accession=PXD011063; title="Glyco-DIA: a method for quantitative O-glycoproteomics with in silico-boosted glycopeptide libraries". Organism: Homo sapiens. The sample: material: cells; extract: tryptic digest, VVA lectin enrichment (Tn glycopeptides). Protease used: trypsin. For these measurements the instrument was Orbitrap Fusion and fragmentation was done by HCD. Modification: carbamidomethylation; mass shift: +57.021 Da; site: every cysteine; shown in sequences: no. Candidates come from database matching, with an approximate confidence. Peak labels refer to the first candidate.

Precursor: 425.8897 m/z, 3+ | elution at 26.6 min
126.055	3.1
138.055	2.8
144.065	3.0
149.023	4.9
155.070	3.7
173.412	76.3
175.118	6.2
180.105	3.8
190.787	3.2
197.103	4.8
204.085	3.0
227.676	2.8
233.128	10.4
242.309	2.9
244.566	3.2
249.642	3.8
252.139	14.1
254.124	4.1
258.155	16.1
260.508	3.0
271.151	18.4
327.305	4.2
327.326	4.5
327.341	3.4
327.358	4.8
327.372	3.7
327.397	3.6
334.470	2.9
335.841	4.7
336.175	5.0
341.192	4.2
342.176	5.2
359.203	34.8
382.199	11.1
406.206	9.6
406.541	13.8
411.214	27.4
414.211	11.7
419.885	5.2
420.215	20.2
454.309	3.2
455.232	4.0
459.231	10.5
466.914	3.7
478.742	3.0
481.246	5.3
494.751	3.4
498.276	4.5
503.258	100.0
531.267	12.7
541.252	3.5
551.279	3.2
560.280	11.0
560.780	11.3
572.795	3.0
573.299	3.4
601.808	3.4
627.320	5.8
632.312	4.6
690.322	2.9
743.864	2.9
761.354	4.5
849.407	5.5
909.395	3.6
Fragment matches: y(1) (175.118), y(3)++ (180.105), y(4)-NH3++ (249.642), b(3)-NH3 (254.124), y(4)++ (258.155), b(3) (271.151), y(8)+++ (335.841), y(8)+++ isotope (336.175), y(3)-H2O (341.192), y(3)-NH3 (342.176), y(3) (359.203), prec-H2O+++ (419.885), prec-NH3+++ (420.215), b(8)++ (459.231), y(4)-NH3 (498.276), y(8)++ (503.258), b(5) (531.267), b(10)++ (551.279), y(9)-NH3++ (572.795), y(9)-NH3++ isotope (573.299), y(5)-NH3 (627.320), b(6) (632.312), b(7) (761.354)
Putative peptide: GGRPYTERPSR, very strong
Formula: C53H86N20O17
Precursor mass error: -0.6 ppm
Intensity explained: 48%
From protein: Immunoglobulin superfamily member 21 (IGSF21, Q96ID5)
Protein positions: 238-248
Order not shown by the fragments: G1-R3, P4-Y5, P9-S10